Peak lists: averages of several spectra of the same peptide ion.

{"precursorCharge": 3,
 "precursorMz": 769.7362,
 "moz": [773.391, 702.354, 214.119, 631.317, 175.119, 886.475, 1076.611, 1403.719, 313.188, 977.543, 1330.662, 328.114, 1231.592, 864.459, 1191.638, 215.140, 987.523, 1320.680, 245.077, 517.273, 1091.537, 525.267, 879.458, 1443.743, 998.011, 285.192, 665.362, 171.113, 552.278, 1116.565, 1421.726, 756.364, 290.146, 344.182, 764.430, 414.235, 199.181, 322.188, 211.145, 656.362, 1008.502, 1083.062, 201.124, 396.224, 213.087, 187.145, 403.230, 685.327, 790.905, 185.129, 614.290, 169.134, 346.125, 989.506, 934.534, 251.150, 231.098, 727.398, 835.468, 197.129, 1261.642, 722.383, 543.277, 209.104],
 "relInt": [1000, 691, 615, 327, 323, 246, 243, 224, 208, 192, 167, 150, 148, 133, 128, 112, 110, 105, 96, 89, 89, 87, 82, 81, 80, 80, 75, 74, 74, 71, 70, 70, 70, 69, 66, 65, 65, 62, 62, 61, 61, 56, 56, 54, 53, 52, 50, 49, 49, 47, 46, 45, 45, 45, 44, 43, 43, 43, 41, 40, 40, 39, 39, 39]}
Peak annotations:
171.113 → internal AV
175.119 → y1
185.129 → internal LA
187.145 → internal TL-CO
197.129 → internal TL-H2O
201.124 → internal VT
209.104 → internal AH
213.087 → internal TE-H2O
214.119 → b2
215.140 → internal TL
231.098 → internal TE
245.077 → internal DE
251.150 → internal HI
285.192 → a3
290.146 → y2
313.188 → b3
322.188 → internal LAH
328.114 → internal DET-H2O
344.182 → internal TEL
346.125 → internal DET
396.224 → b4-H2O
403.230 → y3
414.235 → b4
517.273 → y4
525.267 → b5-H2O
543.277 → b5
614.290 → y5-NH3
631.317 → y5
656.362 → b6
685.327 → y6-NH3
702.354 → y6
722.383 → y13^2
727.398 → b7
756.364 → y7-NH3
773.391 → y7
790.905 → y14^2
864.459 → b8
886.475 → y8
977.543 → b9
987.523 → y9
989.506 → y18-NH3^2
998.011 → y18^2
1076.611 → b10
1083.062 → y20^2
1116.565 → y10
1191.638 → b11
1231.592 → y11
1320.680 → b12
1330.662 → y12
1403.719 → b13-H2O
1421.726 → b13
1443.743 → y13
Candidate: (carb)-VAVTELAHIVDETLAANNLDR
Estimated confidence: confident, 99%
Mods: carbamylation on the N-terminus
Molecular formula: C98H163N29O35
Matched intensity: 91%
Bond coverage: 20 of 20
Protein's organism: Escherichia coli
Residues whose order the peaks leave open: none

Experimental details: Sample source (organism): Escherichia coli. The experiment used HCD for fragmentation.